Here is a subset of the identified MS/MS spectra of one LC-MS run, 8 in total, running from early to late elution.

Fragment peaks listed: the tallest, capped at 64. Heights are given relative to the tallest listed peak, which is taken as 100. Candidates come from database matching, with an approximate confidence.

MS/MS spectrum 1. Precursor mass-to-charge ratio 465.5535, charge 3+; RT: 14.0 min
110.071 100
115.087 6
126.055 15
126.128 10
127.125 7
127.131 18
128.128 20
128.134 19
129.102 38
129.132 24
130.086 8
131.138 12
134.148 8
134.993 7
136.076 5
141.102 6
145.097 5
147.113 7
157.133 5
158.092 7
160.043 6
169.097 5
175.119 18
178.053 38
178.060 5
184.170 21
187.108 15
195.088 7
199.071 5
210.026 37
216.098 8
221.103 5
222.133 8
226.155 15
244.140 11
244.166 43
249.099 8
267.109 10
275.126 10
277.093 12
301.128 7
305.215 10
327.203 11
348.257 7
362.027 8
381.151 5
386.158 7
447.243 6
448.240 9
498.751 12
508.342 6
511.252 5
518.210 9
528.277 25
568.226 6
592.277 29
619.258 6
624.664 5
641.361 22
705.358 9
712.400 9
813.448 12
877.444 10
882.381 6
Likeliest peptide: NEHHTALSNM(+15.99)PK (99%)
Cleavages seen: 7 of 11 | Observed mass: 1393.639 Da
Identified fragments: 147.11 [y1 +K], 244.17 [y2 +P], 592.28 [y5 +SNM(+15.99)], 705.36 [y6 +L], 877.44 [y8 +TA], 381.15 [b3 +NEH], 518.21 [b4 +H], 619.26 [b5 +T], 129.10 [y1-H2O], 130.09 [y1-NH3], 226.16 [y2-H2O], 327.20 [y3-CH4SO], 528.28 [y5-CH4SO], 641.36 [y6-CH4SO], 712.40 [y7-CH4SO], 813.45 [y8-CH4SO], 498.75 [y9-H2O^2], 301.13 [b5-H2O^2], 216.10 [a2], 110.07 [H immonium]

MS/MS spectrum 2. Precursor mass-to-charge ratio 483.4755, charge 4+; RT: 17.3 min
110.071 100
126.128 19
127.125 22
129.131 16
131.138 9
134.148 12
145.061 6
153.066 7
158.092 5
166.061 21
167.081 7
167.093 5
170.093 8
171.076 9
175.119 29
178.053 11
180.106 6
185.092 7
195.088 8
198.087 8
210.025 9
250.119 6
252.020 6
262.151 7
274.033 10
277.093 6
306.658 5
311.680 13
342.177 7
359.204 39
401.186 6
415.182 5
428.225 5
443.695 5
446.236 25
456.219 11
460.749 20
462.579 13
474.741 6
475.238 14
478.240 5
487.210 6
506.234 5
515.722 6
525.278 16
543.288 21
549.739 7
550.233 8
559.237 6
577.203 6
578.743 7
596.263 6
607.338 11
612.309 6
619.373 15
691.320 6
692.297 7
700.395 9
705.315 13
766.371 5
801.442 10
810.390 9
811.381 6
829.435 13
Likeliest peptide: (-17.03)-QSLGHGQHGSGSGQSPSPSR (90%)
Cleavages seen: 7 of 19 | Observed mass: 1929.873 Da
Identified fragments: 175.12 [y1 +R], 262.15 [y2 +S], 359.20 [y3 +P], 180.11 [y3^2], 446.24 [y4 +S], 543.29 [y5 +P], 506.23 [b5], 691.32 [b7 +GQ], 158.09 [y1-NH3], 342.18 [y3-NH3], 428.23 [y4-H2O], 525.28 [y5-H2O], 612.31 [y6-H2O], 306.66 [y6-H2O^2], 549.74 [b12-H2O^2], 550.23 [b12-NH3^2], 578.74 [b13-NH3^2], 171.08 [a2], 478.24 [a5], 145.06 [internal-GS], 167.08 [internal-SP-H2O], 167.09 [internal-GH-CO], 185.09 [internal-SP], 195.09 [internal-GH], 110.07 [H immonium]

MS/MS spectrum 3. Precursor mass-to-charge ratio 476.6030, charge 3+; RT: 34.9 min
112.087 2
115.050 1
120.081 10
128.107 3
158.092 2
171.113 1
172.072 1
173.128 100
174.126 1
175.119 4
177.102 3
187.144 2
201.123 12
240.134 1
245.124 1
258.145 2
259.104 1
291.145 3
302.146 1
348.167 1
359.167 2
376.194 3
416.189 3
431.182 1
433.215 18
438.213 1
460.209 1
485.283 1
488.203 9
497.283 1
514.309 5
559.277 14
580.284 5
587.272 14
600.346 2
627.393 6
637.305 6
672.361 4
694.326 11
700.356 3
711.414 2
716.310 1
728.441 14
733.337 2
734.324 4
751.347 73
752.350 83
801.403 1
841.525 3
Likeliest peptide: RGC(+57.02)GGVITLNRPK (90%)
Cleavages seen: 6 of 12 | Observed mass: 1426.787 Da
Identified fragments: 514.31 [y4], 627.39 [y5 +L], 728.44 [y6 +T], 841.53 [y7 +I], 431.18 [b4], 488.20 [b5 +G], 587.27 [b6 +V], 700.36 [b7 +I], 801.40 [b8 +T], 497.28 [y4-NH3], 711.41 [y6-NH3], 460.21 [a5], 559.28 [a6], 672.36 [a7], 112.09 [R-NH3 immonium]

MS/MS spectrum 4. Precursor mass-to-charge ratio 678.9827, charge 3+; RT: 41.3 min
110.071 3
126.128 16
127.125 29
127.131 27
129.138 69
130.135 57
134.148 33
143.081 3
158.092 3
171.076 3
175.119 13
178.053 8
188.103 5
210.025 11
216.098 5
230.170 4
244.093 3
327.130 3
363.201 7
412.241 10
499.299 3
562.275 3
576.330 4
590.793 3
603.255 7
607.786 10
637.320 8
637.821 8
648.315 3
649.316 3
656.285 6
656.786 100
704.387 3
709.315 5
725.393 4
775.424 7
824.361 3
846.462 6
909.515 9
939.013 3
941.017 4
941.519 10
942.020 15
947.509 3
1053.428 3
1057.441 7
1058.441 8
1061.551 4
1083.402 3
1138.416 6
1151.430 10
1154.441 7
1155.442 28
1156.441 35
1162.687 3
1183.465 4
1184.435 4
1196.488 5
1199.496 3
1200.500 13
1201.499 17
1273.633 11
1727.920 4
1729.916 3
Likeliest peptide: NTDQATMPDNTAAQKLC(+57.02)R (90%)
Cleavages seen: 9 of 17 | Observed mass: 2033.926 Da
Identified fragments: 175.12 [y1 +R], 576.33 [y4 +KLC(+57.02)], 704.39 [y5 +Q], 775.42 [y6 +A], 846.46 [y7 +A], 947.51 [y8 +T], 1061.55 [y9 +N], 1273.63 [y11 +PD], 637.32 [y11^2], 216.10 [b2 +NT], 158.09 [y1-NH3], 188.10 [a2], 637.82 [y11^2 13C]

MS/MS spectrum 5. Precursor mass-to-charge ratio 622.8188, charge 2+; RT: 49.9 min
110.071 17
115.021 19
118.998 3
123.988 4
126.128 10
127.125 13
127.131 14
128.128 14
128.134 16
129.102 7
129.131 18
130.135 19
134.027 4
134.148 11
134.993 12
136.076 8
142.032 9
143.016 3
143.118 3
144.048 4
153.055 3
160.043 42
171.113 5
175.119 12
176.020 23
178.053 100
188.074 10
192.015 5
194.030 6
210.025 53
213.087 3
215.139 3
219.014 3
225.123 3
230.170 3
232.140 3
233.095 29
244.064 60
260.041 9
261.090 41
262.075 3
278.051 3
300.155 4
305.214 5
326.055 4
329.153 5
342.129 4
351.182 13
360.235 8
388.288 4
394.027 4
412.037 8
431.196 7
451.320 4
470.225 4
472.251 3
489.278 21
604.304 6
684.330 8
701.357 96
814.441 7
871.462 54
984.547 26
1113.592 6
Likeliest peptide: MEIGLPDEKGR (99%)
Cleavages seen: 10 of 10 | Observed mass: 1243.623 Da
Identified fragments: 175.12 [y1 +R], 232.14 [y2 +G], 360.24 [y3 +K], 489.28 [y4 +E], 604.30 [y5 +D], 701.36 [y6 +P], 351.18 [y6^2], 814.44 [y7 +L], 871.46 [y8 +G], 984.55 [y9 +I], 1113.59 [y10 +E], 261.09 [b2 +ME], 431.20 [b4 +IG], 472.25 [y4-NH3], 684.33 [y6-NH3], 233.10 [a2], 300.16 [internal-EIG], 342.13 [internal-PDE], 470.23 [internal-PDEK]

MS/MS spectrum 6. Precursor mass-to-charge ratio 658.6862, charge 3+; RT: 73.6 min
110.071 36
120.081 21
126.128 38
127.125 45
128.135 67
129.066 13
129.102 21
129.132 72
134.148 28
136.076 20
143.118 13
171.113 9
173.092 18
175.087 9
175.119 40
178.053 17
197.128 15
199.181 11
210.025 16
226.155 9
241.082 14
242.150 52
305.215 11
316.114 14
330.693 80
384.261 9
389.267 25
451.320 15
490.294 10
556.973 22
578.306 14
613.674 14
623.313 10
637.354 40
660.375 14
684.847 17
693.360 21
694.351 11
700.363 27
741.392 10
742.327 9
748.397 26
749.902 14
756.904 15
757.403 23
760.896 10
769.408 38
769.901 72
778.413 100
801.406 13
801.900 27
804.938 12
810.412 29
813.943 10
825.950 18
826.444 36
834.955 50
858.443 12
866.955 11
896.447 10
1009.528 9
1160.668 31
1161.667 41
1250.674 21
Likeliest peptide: AGLLGLLEEM(+15.99)RDERLSR (90%)
Cleavages seen: 5 of 16 | Observed mass: 1973.037 Da
Identified fragments: 175.12 [y1 +R], 660.38 [y5], 330.69 [y5^2], 810.41 [y13^2], 866.96 [y14^2 +L], 578.31 [y14^3], 129.07 [b2 +AG], 242.15 [b3 +L], 778.41 [y13-CH4SO^2], 801.41 [y13-H2O^2], 801.90 [y13-NH3^2], 834.96 [y14-CH4SO^2], 858.44 [y14-NH3^2], 1250.67 [b12-CH4SO], 637.35 [precursor-CH4SO^3]

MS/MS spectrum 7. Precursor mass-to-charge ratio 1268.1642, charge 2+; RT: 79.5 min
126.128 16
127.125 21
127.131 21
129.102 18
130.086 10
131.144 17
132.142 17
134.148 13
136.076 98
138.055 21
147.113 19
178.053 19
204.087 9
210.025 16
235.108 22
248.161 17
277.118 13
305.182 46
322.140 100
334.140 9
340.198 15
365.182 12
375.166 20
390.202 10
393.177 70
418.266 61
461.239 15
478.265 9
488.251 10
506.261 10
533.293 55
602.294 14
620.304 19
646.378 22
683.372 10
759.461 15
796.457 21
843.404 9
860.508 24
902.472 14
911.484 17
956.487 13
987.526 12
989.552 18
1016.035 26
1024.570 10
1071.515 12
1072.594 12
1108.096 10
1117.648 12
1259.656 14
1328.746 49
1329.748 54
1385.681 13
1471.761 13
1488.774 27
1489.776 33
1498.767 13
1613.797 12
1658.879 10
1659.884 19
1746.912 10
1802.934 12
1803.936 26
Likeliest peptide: SAYALGGLGSGIC(+57.02)PNKETLIDLGTK (99%)
Cleavages seen: 18 of 24 | Observed mass: 2534.314 Da
Identified fragments: 147.11 [y1 +K], 248.16 [y2 +T], 305.18 [y3 +G], 418.27 [y4 +L], 533.29 [y5 +D], 646.38 [y6 +I], 759.46 [y7 +L], 860.51 [y8 +T], 989.55 [y9 +E], 1117.65 [y10 +K], 1328.75 [y12 +PN], 1488.77 [y13 +C(+57.02)], 1658.88 [y15 +GI], 1802.93 [y17 +GS], 322.14 [b3 +SAY], 393.18 [b4 +A], 506.26 [b5 +L], 620.30 [b7 +GG], 129.10 [y1-H2O], 130.09 [y1-NH3], 375.17 [b4-H2O], 488.25 [b5-H2O], 602.29 [b7-H2O], 365.18 [a4], 478.27 [a5], 1259.66 [precursor-NH3^2], 235.11 [internal-AY], 340.20 [internal-PNK], 683.37 [internal-PNKETL], 136.08 [Y immonium], 1329.75 [y12 13C], 1489.78 [y13 13C], 1659.88 [y15 13C]

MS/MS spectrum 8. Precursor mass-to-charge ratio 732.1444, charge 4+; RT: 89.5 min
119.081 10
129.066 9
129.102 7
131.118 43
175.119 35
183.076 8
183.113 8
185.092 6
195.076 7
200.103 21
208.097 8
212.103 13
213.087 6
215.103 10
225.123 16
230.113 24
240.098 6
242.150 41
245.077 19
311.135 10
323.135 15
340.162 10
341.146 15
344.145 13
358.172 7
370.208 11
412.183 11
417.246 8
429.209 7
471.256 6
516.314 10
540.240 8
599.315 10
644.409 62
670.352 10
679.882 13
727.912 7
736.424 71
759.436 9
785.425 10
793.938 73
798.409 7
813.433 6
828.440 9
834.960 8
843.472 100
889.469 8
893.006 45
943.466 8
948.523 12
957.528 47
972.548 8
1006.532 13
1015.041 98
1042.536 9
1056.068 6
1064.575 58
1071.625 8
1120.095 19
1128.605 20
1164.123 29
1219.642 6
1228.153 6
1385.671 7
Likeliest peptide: LQQTQAQVDEVVDIMRVNVDKVLER (99%)
Cleavages seen: 20 of 24 | Observed mass: 2924.548 Da
Identified fragments: 175.12 [y1 +R], 417.25 [y3 +LE], 516.31 [y4 +V], 644.41 [y5 +K], 759.44 [y6 +D], 972.55 [y8 +NV], 1071.63 [y9 +V], 679.88 [y11^2 +MR], 736.42 [y12^2 +I], 793.94 [y13^2 +D], 843.47 [y14^2 +V], 893.01 [y15^2 +V], 957.53 [y16^2 +E], 1015.04 [y17^2 +D], 1064.58 [y18^2 +V], 1128.61 [y19^2 +Q], 1164.12 [y20^2 +A], 1228.15 [y21^2 +Q], 242.15 [b2 +LQ], 370.21 [b3 +Q], 471.26 [b4 +T], 599.32 [b5 +Q], 670.35 [b6 +A], 798.41 [b7 +Q], 727.91 [y12-NH3^2], 785.43 [y13-NH3^2], 834.96 [y14-NH3^2], 948.52 [y16-H2O^2], 1006.53 [y17-NH3^2], 1056.07 [y18-NH3^2], 1120.10 [y19-NH3^2], 1219.64 [y21-NH3^2], 225.12 [b2-NH3], 200.10 [internal-QA], 212.10 [internal-QT-H2O], 215.10 [internal-VD], 230.11 [internal-QT], 245.08 [internal-DE], 340.16 [internal-QQT-H2O], 344.15 [internal-VDE], 358.17 [internal-QQT], 429.21 [internal-QTQA]

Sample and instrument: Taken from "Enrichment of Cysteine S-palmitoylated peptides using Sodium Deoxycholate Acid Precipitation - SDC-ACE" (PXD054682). The study's record names Acyrthosiphon pisum and Mus musculus. The study introduces SDC-ACE, an enrichment method for S-palmitoylated peptides based on their co-precipitation with sodium deoxycholate under acidic conditions. It is applied to mouse brain, to six mouse tissues compared by TMTpro labelling, and to brains of diabetic db/db mice versus wild type. Sample conditions: material: tissue membrane protein fraction (pooled TMT mix of six tissues); tmt channels: kidney, heart, brain, liver, brown adipose tissue, white adipose tissue (2 replicates each), tissue mixture; extract: SDC-ACE enriched de-palmitoylated peptides; method: TMTpro labelling, high pH RP fractionation, Orbitrap Exploris 480, HCD; fraction: high pH fraction 03. Digest: trypsin. Fragmentation was done with HCD.